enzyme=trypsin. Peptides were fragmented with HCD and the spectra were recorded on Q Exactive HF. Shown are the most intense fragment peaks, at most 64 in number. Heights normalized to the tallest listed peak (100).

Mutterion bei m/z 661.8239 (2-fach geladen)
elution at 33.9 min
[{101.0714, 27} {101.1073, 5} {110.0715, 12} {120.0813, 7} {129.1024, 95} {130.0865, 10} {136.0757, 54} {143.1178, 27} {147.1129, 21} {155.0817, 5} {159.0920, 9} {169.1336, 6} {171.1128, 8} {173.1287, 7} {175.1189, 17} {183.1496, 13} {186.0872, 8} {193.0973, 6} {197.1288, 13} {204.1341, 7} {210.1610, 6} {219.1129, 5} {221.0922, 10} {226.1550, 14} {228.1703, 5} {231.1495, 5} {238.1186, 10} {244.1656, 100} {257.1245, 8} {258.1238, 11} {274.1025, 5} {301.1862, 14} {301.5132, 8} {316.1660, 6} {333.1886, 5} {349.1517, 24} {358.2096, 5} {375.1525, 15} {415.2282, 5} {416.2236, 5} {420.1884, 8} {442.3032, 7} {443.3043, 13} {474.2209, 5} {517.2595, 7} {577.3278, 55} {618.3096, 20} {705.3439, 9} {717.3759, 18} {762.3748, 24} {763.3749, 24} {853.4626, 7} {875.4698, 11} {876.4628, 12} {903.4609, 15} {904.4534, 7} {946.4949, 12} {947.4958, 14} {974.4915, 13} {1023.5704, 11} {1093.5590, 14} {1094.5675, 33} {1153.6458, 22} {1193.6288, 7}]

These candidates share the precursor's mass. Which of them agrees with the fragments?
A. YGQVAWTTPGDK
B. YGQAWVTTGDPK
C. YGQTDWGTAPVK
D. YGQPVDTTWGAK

B; YGQAWVTTGDPK.

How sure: firm
Peak assignments: y2 244.1656; y1-18 129.1024; Imm-Y 136.0757; Imm-Q 101.0714; b3 349.1517; y1 147.1129; y6 618.3096; y7 717.3759; y8 903.4609; int TTGD 375.1525; y2-18 226.1550; y9 974.4915; b2 221.0922; y1-17 130.0865; b6 705.3439; Imm-W 159.0920; b4 420.1884; int GQA 257.1245; y5 517.2595; a2 193.0973; Imm-K 101.1073; int TGD 274.1025
Likely interfering peptide: KVFALGGSVEASR (2+), giving y1 175.1189; b2 228.1703; y3 333.1886; y8 762.3748; y10 946.4949; y11 1093.5590